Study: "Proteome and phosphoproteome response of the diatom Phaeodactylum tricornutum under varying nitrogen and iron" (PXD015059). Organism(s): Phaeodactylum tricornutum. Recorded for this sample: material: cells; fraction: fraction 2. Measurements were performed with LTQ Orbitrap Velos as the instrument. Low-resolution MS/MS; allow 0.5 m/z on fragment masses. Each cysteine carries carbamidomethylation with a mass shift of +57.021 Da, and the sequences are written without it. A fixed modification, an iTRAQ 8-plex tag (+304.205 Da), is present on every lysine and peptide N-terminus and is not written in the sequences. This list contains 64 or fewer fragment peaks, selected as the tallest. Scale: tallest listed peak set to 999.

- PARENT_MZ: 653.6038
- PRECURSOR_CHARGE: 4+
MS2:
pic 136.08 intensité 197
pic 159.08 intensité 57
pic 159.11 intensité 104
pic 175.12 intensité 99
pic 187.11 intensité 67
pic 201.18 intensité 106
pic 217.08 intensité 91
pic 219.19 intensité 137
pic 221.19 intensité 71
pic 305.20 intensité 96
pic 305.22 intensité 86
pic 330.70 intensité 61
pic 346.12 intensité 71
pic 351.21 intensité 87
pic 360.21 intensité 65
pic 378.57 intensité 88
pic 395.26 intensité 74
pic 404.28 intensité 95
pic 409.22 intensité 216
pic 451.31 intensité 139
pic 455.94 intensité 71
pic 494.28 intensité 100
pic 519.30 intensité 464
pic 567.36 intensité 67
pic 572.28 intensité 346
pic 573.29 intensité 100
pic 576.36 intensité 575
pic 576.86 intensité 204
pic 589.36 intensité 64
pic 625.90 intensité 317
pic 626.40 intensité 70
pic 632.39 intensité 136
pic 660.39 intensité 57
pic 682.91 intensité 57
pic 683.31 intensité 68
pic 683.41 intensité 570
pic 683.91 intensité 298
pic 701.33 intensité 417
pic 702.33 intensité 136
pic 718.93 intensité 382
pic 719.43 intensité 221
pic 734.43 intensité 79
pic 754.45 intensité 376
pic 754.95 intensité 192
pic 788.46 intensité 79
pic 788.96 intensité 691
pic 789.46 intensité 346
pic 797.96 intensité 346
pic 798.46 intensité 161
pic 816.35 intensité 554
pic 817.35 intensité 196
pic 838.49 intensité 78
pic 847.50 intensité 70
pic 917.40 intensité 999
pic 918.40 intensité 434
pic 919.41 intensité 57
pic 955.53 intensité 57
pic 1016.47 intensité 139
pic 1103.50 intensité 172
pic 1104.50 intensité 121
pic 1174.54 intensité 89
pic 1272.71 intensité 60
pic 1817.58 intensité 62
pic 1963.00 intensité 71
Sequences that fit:
#1 T[+79.9663]KVSFGTVPAT[+79.9663]RFK 50%
#2 TKVS[+79.9663]FGTVPAT[+79.9663]RFK 35%
#3 T[+79.9663]KVSFGT[+79.9663]VPATRFK 5%
Neutral mass: 2610.386 Da
Identified fragments, assuming the first:
y1: 451.31
y6: 1103.50
y11^2: 797.96
y12^2: 847.50
b5^2: 626.40
y4-H2O: 917.40
y11-H2O^2: 788.96
y12-H2O^2: 838.49
y3 or y10^2: 754.45